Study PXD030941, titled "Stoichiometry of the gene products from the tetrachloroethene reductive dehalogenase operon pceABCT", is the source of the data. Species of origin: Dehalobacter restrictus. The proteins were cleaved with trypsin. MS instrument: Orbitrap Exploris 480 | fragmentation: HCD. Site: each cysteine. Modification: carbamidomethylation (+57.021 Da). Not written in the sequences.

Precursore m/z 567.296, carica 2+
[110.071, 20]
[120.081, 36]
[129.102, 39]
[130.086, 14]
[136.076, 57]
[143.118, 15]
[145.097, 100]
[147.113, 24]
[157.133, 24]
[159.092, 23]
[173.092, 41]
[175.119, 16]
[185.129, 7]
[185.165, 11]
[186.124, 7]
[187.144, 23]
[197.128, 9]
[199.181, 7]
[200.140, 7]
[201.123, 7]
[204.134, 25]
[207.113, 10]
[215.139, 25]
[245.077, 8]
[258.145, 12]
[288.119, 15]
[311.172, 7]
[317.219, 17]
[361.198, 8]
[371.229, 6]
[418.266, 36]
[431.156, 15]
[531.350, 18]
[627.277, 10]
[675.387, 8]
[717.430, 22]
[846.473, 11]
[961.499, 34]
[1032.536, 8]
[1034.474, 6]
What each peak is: a_2 145.097, b_2 173.092, y_1-18 129.102, y_4 418.266, y_8 961.499, y_2 204.134, int(IT) 215.139, y_1 147.113, int(IT-28) 187.144, imm W 159.092, y_6 717.430, y_5 531.350, y_3 317.219, int(N(deam)EW) 431.156, b_3 288.119, y_1-17 130.086, y_7 846.473, int(IT-18) 197.128, int(N(deam)E) 245.077, y_9 1032.536, y_2-18 186.124
Call: TAN(deam)EWITLGK
Estimated confidence: very high, 99%
Mods: deamidation on N3
Theoretical neutral mass: 1132.5764 Da
Cleavages seen: 9 of 9
Residues the ladder does not order: none